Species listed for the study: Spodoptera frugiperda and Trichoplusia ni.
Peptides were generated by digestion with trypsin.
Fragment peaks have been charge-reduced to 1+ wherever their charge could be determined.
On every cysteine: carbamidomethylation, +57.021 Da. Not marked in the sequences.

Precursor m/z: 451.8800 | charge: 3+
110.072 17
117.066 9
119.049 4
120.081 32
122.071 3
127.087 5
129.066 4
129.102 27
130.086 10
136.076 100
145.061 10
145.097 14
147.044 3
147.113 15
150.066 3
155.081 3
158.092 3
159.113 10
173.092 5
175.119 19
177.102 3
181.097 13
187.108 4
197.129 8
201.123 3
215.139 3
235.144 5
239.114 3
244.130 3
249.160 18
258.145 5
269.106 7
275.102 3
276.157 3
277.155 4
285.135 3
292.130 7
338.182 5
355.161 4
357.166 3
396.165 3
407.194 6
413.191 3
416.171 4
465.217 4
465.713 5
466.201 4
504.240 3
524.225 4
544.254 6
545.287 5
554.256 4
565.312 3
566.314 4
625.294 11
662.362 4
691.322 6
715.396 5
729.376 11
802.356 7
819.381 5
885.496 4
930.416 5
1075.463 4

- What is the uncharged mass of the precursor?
  1352.618 Da; that is (m/z − 1.00728) times 3.

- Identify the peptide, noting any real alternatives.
  SGVYQQFHMEK
Certainty: very high, 99%

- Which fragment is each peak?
  136.08,Imm-Y
120.08,Imm-F
129.10,y_1-H2O
110.07,Imm-H
147.11,y_1
625.29,y_10-NH3++
130.09,y_1-NH3
145.06,b_2
117.07,a_2
292.13,int YQ
802.36,y_6-NH3
269.11,int HM
407.19,b_4
691.32,y_5
544.25,y_4
465.71,b_8-NH3++
819.38,y_6
930.42,b_8-NH3
258.15,y_2-H2O
465.22,b_8-H2O++
413.19,int QFH
285.14,int FH
244.13,b_3
276.16,y_2

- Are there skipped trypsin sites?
  Zero.